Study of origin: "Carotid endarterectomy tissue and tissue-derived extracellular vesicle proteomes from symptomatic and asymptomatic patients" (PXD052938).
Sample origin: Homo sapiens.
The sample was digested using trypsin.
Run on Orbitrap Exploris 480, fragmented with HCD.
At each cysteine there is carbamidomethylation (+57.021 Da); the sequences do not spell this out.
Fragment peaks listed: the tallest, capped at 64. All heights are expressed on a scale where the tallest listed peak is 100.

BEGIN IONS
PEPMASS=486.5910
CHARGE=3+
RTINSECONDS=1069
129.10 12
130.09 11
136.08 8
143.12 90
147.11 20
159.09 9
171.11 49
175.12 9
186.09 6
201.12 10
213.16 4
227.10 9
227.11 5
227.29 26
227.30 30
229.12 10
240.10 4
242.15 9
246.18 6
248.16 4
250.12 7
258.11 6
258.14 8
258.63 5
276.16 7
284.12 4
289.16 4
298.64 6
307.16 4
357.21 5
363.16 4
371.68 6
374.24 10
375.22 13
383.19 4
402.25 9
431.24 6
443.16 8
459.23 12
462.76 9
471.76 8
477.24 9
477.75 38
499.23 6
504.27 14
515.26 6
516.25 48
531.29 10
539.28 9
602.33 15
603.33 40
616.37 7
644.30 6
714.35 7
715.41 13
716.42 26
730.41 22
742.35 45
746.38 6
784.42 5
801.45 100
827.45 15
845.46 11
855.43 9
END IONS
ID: SRSQGPEIVEVEK (99%)
Mods: none
Elemental formula: C61H104N18O23
Share of listed intensity explained: 48%
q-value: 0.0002
Taxon: Homo sapiens
Stretches of unproven order: S1-Q4
Peak identities: 129.10 [y1-H2O]; 130.09 [y1-NH3]; 147.11 [y1]; 186.09 [int(QG)]; 201.12 [int(VE-CO)]; 213.16 [int(IV)]; 227.10 [int(PE)]; 227.11 [b2-NH3]; 229.12 [int(VE)]; 250.12 [b5-NH3++]; 258.14 [y2-H2O]; 258.63 [b5++]; 276.16 [y2]; 284.12 [int(GPE)]; 298.64 [b6-NH3++]; 307.16 [b6++]; 357.21 [y3-H2O]; 363.16 [b7-NH3++]; 371.68 [b7++]; 375.22 [y3]; 431.24 [a4]; 459.23 [b4]; 462.76 [y8-H2O++]; 471.76 [y8++]; 477.75 [b9++]; 499.23 [b5-NH3]; 504.27 [y4]; 516.25 [b5]; 603.33 [y5]; 714.35 [a7]; 716.42 [y6]; 742.35 [b7]; 827.45 [y7-H2O]; 845.46 [y7]; 855.43 [b8]